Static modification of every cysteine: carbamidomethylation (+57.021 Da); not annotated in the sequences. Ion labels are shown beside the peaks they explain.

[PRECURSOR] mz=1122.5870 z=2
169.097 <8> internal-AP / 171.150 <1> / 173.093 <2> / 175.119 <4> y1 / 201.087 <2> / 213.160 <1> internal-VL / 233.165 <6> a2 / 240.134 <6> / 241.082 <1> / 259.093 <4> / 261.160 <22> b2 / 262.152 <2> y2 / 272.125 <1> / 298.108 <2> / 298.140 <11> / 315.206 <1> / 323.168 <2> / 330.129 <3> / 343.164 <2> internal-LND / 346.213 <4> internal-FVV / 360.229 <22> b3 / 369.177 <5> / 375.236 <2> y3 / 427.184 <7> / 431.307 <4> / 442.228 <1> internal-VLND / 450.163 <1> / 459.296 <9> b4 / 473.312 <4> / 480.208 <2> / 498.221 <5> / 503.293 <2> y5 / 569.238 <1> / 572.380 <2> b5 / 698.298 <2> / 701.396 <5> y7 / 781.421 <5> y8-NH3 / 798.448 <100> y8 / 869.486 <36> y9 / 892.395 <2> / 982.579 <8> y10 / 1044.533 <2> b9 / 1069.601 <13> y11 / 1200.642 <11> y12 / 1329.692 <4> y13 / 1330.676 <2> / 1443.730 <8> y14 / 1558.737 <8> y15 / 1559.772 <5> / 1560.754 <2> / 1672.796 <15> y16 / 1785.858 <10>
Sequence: LFVVLNDNEMSIAPPTGALSR
Estimated probability: 0.99
Modifications: none | Calculated monoisotopic mass: 2243.1620 Da | Error: -1.1 ppm | Explained intensity: 77% | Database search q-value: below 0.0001 | Protein: 1-deoxy-D-xylulose-5-phosphate synthase (dxs, A1AZ20) | Residues: 177-197 | Protein's organism: Paracoccus denitrificans | Precursor neutral mass: 2243.159 Da | Residues whose order the peaks leave open: L1-F2, P15-T16, G17-A18

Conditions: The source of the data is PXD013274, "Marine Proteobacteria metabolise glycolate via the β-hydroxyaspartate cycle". Sampled organism(s): Paracoccus denitrificans PD1222. Experimental condition: strain: PD1222; material: cells; time: mid-exponential phase; extract: SDS lysate, tryptic peptides (SP3). Cleaved with trypsin. Instrument | Q Exactive.